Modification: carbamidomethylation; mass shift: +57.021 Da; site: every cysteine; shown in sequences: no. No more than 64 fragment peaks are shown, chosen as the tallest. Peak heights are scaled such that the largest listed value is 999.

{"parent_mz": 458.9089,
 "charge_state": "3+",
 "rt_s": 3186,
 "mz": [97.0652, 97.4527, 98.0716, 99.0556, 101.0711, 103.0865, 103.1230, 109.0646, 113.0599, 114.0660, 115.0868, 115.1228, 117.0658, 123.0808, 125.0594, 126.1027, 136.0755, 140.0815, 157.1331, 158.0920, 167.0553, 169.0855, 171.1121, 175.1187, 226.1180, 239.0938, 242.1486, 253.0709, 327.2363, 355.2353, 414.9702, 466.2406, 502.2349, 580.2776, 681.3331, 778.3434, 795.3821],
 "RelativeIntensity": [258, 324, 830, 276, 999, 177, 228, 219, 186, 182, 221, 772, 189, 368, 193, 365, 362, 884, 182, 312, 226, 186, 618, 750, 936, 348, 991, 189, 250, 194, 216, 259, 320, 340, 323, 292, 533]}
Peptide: LGAIPQNTNYQR
Probability correct: 99%
Precursor error: -0.2 ppm; Precursor neutral mass: 1373.705 Da; Residues whose order the peaks leave open: L1-G2, P5-Q6, Y10-Q11
Fragment matches: 101.0711 [imm(Q)], 136.0755 [imm(Y)], 158.0920 [y1-17], 171.1121 [b2], 175.1187 [y1], 242.1486 [b3], 327.2363 [a4], 355.2353 [b4], 466.2406 [y3], 502.2349 [y8-17^2], 580.2776 [y4], 681.3331 [y5], 778.3434 [y6-17], 795.3821 [y6]

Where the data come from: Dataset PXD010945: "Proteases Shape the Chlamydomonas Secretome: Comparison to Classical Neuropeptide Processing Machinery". Sampled organism(s): Chlamydomonas reinhardtii. Experimental condition: material: soluble secretome of mating gametes; extract: SDS-PAGE gel slice, tryptic digest. The digesting enzyme was trypsin. Instrument used: Orbitrap Fusion.